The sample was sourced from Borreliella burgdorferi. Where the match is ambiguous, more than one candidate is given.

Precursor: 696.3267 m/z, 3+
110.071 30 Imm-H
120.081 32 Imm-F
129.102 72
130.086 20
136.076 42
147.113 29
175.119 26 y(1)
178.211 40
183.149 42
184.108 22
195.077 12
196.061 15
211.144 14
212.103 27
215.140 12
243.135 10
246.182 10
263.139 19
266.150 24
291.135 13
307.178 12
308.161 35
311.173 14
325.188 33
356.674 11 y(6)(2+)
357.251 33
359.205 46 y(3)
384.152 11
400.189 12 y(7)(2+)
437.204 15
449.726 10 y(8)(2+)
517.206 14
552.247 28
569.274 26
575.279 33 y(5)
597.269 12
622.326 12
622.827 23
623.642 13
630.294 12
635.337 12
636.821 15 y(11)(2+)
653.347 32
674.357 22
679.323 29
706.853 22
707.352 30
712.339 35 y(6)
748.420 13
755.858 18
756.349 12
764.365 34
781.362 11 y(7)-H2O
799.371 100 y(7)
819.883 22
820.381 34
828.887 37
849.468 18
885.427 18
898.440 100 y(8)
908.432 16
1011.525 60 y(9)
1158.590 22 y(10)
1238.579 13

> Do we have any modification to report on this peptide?
Yes, report acetylation on the N-terminus and oxidation on M7.

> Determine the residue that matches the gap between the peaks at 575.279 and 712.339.
The match is histidine (H): gap 137.060, residue mass 137.059.

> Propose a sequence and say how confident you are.
* [Acetyl]-NPIEDGM[Oxidation]NFIVSHTDSPR (0.99)

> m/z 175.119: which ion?
The ion at m/z 175.119 is y(1), corresponding to the last residue (R), charge 1+.

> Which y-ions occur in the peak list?
y1, y3, y5, y6, y7, y8, y9, y10 and y11.